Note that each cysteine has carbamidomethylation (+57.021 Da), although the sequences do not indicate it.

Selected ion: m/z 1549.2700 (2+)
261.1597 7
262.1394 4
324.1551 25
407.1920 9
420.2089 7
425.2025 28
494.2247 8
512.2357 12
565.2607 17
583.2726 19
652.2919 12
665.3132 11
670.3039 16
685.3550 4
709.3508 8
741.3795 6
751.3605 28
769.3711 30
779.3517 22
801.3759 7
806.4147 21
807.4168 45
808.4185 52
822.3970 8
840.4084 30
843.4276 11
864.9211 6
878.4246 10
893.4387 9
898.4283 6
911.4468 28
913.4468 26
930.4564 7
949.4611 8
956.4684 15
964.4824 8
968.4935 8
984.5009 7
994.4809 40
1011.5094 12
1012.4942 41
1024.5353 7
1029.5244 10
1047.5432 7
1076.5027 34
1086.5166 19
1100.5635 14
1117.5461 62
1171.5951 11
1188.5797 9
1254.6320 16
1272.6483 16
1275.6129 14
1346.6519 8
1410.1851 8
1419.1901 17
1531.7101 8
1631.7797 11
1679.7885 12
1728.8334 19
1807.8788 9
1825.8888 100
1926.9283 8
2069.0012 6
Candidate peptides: {"IFPPETSASVAATPPPSTASAPAAVNSSASADK": "confident, 99%"}
Formula: C134H213N35O49 | Theoretical neutral mass: 3096.5251 Da | Precursor mass error: +0.1 ppm | Bonds covered: 20 of 32 | Protein: Poly [ADP-ribose] polymerase 1 (PARP1, P09874) | Location: 356-388
Peaks accounted for: 262.1394 is y2, 420.2089 is y4, 665.3132 is y7, 779.3517 is y8, 878.4246 is y9, 949.4611 is y10, 1117.5461 is y12, 1188.5797 is y13, 1275.6129 is y14, 1346.6519 is y15, 1631.7797 is y18, 1728.8334 is y19, 864.9211 is y19++, 1825.8888 is y20, 913.4468 is y20++, 1926.9283 is y21, 2069.0012 is y23, 1419.1901 is y31++, 261.1597 is b2, 685.3550 is b6, 843.4276 is b8, 930.4564 is b9, 1029.5244 is b10, 1100.5635 is b11, 1171.5951 is b12, 1272.6483 is b13, 1807.8788 is y20-H2O, 1410.1851 is y31-H2O++, 1011.5094 is b10-H2O, 1254.6320 is b13-H2O, 324.1551 is internal PPE, 425.2025 is internal PPET, 512.2357 is internal PPETS, 583.2726 is internal PPETSA

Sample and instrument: Organism(s): Homo sapiens. Sample details: strain: HEK293; material: cells; extract: total proteome; method: SILAC labelling; fraction: 07. Enzymatic digestion was performed using trypsin. The peptide ions were fragmented by HCD.